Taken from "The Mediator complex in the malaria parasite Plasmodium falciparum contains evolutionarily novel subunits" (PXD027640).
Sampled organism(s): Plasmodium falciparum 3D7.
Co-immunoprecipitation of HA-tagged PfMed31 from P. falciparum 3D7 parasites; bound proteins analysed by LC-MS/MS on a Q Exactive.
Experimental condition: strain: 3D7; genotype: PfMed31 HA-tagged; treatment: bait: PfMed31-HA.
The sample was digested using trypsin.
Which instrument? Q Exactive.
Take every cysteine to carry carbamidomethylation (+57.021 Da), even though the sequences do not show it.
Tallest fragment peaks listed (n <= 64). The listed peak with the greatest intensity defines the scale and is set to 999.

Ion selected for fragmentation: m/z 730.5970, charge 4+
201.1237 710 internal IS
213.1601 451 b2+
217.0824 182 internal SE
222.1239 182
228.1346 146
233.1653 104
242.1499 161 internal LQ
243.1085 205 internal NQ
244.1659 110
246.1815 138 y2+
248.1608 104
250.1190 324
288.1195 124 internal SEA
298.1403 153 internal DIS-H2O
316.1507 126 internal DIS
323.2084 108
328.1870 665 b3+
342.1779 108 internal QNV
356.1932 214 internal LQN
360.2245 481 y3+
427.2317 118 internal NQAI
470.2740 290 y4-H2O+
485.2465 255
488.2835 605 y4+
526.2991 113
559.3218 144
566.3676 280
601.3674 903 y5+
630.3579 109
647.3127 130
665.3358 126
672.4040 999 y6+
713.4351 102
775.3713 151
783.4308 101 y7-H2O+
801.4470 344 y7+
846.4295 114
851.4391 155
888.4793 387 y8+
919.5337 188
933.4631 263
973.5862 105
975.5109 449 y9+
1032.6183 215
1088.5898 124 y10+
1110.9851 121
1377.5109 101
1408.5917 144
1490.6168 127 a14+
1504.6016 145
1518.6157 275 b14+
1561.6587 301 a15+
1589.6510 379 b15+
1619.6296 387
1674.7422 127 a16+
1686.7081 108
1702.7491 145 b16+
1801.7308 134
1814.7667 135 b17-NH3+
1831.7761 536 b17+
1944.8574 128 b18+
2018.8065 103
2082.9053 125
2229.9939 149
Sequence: IVDISYGGDNGFNQAIELSSEALQNVK, carrying a calcium ion in place of two protons (+37.947 Da) at an undetermined site (90%)
Taxon: Plasmodium falciparum